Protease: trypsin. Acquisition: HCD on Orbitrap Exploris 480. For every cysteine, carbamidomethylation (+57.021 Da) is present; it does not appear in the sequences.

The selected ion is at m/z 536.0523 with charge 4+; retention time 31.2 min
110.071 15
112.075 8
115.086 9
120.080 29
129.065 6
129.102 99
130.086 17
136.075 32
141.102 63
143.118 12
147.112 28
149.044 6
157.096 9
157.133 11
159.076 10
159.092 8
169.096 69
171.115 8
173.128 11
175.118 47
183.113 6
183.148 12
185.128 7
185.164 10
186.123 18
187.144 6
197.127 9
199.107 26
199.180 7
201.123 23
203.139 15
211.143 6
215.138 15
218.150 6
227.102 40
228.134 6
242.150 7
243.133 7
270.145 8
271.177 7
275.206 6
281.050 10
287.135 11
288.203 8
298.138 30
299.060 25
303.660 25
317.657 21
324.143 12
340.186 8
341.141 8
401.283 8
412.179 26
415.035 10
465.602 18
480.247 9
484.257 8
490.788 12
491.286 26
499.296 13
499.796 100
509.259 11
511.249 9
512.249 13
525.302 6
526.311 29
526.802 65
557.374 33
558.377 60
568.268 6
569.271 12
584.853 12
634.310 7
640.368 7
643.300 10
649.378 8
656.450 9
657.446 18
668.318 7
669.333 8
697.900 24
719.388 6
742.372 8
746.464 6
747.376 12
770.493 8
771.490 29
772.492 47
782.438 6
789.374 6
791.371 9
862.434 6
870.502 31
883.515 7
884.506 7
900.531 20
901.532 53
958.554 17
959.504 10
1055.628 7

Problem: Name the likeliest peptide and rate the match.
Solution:
1. WHGGVPLPEIGKPNAEALKK (prob. 99%)

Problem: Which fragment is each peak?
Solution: y9++ 499.796, y1-H2O 129.102, y8 870.502, y1 147.112, int(PNAE) 412.179, y9-NH3++ 491.286, y13++ 697.900, b6++ 317.657, y13+++ 465.602, y1-NH3 130.086, immonium H 110.071, b2 324.143, y11++ 584.853, immonium W 159.092, y12++ 649.378, int(LPE) 340.186, b6 634.310, y10 1055.628, y12-H2O++ 640.368, y2 275.206, int(PEIGK) 525.302